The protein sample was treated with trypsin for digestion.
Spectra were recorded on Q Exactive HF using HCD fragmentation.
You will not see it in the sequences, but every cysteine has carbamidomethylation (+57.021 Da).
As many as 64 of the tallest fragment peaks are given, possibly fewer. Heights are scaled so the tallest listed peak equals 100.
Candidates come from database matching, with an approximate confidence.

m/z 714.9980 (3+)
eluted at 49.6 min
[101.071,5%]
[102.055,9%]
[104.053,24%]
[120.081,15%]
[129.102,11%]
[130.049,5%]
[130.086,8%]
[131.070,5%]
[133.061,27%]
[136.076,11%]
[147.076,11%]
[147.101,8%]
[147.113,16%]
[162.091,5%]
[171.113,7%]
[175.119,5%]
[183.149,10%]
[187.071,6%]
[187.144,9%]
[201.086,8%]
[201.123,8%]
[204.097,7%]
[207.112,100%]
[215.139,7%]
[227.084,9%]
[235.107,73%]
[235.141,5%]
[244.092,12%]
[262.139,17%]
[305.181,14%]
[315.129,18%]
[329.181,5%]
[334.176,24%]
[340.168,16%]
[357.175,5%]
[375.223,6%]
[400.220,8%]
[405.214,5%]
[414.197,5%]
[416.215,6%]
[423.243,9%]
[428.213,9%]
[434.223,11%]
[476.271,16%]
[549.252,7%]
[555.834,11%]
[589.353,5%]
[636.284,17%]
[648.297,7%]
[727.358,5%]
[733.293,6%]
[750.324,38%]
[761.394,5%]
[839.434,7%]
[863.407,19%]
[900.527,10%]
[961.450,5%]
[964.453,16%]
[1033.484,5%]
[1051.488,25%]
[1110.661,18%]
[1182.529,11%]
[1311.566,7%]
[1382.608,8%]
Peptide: SFVAGADIAEMSTLNSDEGTK
Conf.: 99%
PTMs: none
Elemental formula: C89H143N23O36S
Monoisotopic mass: 2141.9787 Da
Matched intensity: 67%
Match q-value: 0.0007
Observed mass: 2141.972 Da
Peaks accounted for:
207.112 a2
235.107 b2
750.324 y7
1051.488 y10
104.053 M immonium
334.176 b3
863.407 y8
315.129 internal-AGAD
636.284 y6
147.113 y1
964.453 y9
120.081 F immonium
305.181 y3
244.092 internal-GAD
434.223 y4
1182.529 y11
129.102 y1-H2O
102.055 E immonium
187.144 internal-TL-CO
1382.608 y13
201.086 internal-AE
130.086 y1-NH3
648.297 b7
171.113 internal-VA
1311.566 y12
215.139 internal-TL
549.252 y5
416.215 y4-H2O
733.293 y7-NH3
187.071 internal-AD
329.181 internal-TLN
357.175 internal-GADI
405.214 b4
1033.484 y10-H2O